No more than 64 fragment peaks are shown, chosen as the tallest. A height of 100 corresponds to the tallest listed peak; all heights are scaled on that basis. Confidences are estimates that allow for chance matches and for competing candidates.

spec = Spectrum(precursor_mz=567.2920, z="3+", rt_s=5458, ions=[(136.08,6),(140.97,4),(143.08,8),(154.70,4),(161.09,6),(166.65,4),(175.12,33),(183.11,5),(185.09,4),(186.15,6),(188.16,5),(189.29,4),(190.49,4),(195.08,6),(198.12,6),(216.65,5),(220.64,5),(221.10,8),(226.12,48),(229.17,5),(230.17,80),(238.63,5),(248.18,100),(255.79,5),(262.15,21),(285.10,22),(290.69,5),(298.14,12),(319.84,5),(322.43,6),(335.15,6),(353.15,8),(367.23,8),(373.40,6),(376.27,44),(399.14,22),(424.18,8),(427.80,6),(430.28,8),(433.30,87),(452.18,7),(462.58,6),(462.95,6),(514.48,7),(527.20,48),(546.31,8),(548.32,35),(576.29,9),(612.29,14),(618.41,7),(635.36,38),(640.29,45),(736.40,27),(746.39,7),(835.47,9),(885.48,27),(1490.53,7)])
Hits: {"M[Oxidation]HNQIPQVTSDGK[TMT6plex]": 0.98}
Precursor mass error: -1.2 ppm; Matched intensity: 58%; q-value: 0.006; Protein: ATP-dependent RNA helicase DDX1 (DDX1, Q92499); Residues: 387-399; Organism: Homo sapiens
Ion assignments: int. PQ-CO (198.12), b2-CH4SO (221.10), int. PQ (226.12), intact tag (230.17), b2 (285.10), b3-CH4SO (335.15), y1 (376.27), b3 (399.14), y2 (433.30), b4 (527.20), y3 (548.32), b5-CH4SO (576.29), a5 (612.29), y4 (635.36), b5 (640.29), y5 (736.40), y6 (835.47)

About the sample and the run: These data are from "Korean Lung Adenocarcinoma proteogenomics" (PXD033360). Organism: Homo sapiens. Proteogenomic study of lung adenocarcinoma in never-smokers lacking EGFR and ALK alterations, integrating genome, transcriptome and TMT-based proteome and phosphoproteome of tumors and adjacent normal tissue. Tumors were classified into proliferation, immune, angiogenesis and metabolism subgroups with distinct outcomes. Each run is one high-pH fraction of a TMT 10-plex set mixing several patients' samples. The digest was prepared with trypsin. MS/MS on Q Exactive, fragmentation by HCD.